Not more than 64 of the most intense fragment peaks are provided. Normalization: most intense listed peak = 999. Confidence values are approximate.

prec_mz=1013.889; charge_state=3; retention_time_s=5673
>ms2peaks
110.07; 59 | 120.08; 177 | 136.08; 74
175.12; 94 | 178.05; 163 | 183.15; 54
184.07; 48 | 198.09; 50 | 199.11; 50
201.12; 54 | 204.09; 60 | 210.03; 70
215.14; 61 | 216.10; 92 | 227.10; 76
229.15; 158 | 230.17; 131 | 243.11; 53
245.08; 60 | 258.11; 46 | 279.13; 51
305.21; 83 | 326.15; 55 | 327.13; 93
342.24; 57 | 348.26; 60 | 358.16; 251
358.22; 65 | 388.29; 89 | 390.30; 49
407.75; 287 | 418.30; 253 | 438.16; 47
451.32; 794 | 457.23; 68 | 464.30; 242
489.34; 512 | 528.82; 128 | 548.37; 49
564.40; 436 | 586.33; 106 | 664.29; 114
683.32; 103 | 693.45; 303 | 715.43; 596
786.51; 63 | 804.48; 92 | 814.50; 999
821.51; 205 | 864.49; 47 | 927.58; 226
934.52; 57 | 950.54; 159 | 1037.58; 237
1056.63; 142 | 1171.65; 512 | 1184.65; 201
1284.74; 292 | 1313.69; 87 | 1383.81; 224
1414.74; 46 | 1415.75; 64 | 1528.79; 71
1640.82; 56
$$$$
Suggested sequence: (tmtpro)-LAPEVLEDLVQNTEFSEQELK(tmtpro)
Reliability: 99%
Alternative assignments: n/a
Elemental formula: C123[13C]14H221N27[15N]4O45; Monoisotopic mass: 3038.6309 Da; Explained intensity: 74%; Protein: Hippocalcin-like protein 4 (Hpcal4, Q8BGZ1); Organism: Mus musculus; Precursor neutral mass: 3038.645 Da; Residues the ladder does not order: P3-E4
Fragment matches: imm. F 120.08; int. NT-H2O 198.09; int. PE-CO 199.11; int. NT 216.10; int. PE 227.10; int. QN 243.11; int. ED 245.08; int. EQ 258.11; whole tag 305.21; int. LED 358.16; a1 390.30; b1 418.30; y1 451.32; int. VLED 457.23; b2 489.34; y2 564.40; int. PEVLED 683.32; y3 693.45; b4 715.43; a5 786.51; y4-NH3 804.48; b5 814.50; y4 821.51; b6 927.58; y5 950.54; y6 1037.58; b7 1056.63; b8 1171.65; y7 1184.65; b9 1284.74; y8 1313.69; b10 1383.81; y9 1414.74; y9 13C 1415.75; y10 1528.79

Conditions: Species in the dataset: Acyrthosiphon pisum and Mus musculus. Digestion enzyme: trypsin. Peptides were fragmented with HCD.